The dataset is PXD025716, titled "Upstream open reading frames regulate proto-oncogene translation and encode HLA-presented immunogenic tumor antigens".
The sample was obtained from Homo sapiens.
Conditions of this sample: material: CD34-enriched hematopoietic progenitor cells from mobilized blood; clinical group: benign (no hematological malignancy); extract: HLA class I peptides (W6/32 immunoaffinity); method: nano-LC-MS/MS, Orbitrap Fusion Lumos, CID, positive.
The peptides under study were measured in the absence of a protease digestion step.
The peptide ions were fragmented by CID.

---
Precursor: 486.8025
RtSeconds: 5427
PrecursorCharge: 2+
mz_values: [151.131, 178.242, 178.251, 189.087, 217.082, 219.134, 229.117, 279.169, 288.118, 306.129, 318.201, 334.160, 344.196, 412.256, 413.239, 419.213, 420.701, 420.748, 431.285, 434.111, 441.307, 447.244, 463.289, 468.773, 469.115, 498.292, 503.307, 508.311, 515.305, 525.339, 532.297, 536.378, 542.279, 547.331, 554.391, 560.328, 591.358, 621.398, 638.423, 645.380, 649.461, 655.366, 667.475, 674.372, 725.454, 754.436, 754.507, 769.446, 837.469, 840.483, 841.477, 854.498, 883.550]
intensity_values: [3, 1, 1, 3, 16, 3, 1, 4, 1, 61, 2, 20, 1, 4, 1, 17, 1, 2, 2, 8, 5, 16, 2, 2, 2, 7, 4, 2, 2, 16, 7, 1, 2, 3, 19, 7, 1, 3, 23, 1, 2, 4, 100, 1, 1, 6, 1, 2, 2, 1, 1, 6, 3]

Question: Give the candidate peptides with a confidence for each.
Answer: TLLLLLSEA [confident, 99%]

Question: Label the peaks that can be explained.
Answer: 189.087 int(SE-CO); 217.082 int(SE); 288.118 y(3)-H2O; 306.129 y(3); 419.213 y(4); 441.307 b(4); 532.297 y(5); 536.378 b(5)-H2O; 554.391 b(5); 645.380 y(6); 649.461 b(6)-H2O; 667.475 b(6); 754.507 b(7); 883.550 b(8)

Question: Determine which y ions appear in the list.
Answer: y3, y4, y5 and y6.

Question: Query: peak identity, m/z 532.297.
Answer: m/z 532.297: y(5), the last 5 residues (LLSEA), charge 1+.

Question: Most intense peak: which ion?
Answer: The ion b(6) accounts for m/z 667.475: the first 6 residues (TLLLLL), charge 1+.